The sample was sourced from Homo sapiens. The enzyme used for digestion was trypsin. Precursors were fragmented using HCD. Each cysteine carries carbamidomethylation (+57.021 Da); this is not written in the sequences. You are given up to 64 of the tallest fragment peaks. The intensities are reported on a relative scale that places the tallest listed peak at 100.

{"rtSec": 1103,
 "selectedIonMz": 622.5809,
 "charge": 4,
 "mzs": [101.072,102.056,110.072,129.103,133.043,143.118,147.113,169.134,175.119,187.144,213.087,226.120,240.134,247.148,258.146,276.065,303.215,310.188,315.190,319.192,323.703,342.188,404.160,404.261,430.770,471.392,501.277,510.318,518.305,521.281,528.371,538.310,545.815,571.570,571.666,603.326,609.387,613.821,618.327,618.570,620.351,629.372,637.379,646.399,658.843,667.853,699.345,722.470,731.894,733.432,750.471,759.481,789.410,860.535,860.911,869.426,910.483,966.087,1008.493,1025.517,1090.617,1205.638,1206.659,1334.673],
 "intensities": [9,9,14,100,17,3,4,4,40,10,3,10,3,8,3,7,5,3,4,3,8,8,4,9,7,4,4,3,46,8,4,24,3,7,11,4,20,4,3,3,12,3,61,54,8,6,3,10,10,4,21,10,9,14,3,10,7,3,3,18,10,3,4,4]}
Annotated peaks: y1 at 175.12, y2 at 303.22, y3 at 404.26, y4 at 518.31, y5 at 646.40, y5(2+) at 323.70, y6 at 759.48, y7 at 860.54, y7(2+) at 430.77, y9 at 1090.62, y9(2+) at 545.82, y10 at 1205.64, y10(2+) at 603.33, y11 at 1334.67, y11(2+) at 667.85, y12(2+) at 731.89, y13(2+) at 789.41, y14(2+) at 869.43, b3 at 342.19, b5 at 538.31, b6 at 637.38, b6(2+) at 319.19, b7 at 750.47, b8 at 910.48, b9 at 1025.52, b12(2+) at 699.35, y4-NH3 at 501.28, y5-NH3 at 629.37, y5-NH3(2+) at 315.19, y11-H2O(2+) at 658.84, y14-NH3(2+) at 860.91, b5-NH3 at 521.28, b6-NH3 at 620.35, b6-H2O(2+) at 310.19, b7-NH3 at 733.43, b9-NH3 at 1008.49, a1 at 101.07, a5 at 510.32, a6 at 609.39, a7 at 722.47, precursor-NH3(4+) at 618.33, internal KE-H2O at 240.13, internal KE at 258.15, internal CD at 276.07, internal CDK at 404.16, Imm-E at 102.06, Imm-C(cam) at 133.04
Proposed sequence: QGRPVVICDKEDTETIKNTKR
ID confidence: 99%
Not ruled out: none close
Modifications: only the fixed ones | Formula: C103H179N33O36S | Precursor mass error: +1.4 ppm | Explained intensity: 73% | Source protein: Glutamine--fructose-6-phosphate aminotransferase [isomerizing] 1 (GFPT1, Q06210) | Organism: Homo sapiens | Measured neutral mass: 2486.294 Da | Residues the ladder does not order: Q1-R3, P4-V5, T13-E14